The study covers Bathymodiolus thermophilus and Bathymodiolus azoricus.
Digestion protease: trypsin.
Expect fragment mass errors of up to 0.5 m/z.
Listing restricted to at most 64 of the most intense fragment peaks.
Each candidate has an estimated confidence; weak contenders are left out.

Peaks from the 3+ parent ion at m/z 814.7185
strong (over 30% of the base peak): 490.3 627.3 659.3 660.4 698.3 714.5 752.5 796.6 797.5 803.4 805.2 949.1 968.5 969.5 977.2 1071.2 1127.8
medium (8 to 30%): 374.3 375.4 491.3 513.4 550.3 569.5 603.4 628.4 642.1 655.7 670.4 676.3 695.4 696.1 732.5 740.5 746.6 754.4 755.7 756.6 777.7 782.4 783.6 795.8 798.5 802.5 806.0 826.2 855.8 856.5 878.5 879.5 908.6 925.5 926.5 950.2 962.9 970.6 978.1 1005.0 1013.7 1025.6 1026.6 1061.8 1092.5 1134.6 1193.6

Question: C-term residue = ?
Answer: R (arginine).

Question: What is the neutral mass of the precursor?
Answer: Applying (m/z − 1.00728) × 3 yields 2441.134 Da.

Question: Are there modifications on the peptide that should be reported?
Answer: The answer is no.

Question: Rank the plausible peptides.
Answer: GMLDEGEASKNGIDGNNIHPAFR, 99%

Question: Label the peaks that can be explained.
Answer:
- 968.5: y8
- 977.2: b19(2+)
- 490.3: y4
- 969.5: y8 isotope
- 627.3: y5
- 803.4: b8
- 949.1: y18(2+)
- 1071.2: y20(2+)
- 752.5: y21(3+)
- 714.5: y20(3+) or b7-18
- 1127.8: y21(2+)
- 513.4: y9(2+)
- 628.4: y5 isotope
- 676.3: y19(3+)
- 1013.7: y19(2+)
- 740.5: y6
- 732.5: b7
- 908.6: b18(2+)
- 655.7: y12(2+)
- 491.3: y4 isotope
- 1134.6: b22(2+)
- 603.4: b6
- 1025.6: y9

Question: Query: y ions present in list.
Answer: y4, y5, y6, y8, y9, y12, y18, y19, y20 and y21.

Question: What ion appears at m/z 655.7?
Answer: The peak at m/z 655.7 is assigned to y12(2+), which represents the last 12 residues (GIDGNNIHPAFR), charge 2+.

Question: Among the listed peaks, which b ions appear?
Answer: b6, b7, b8, b18, b19 and b22.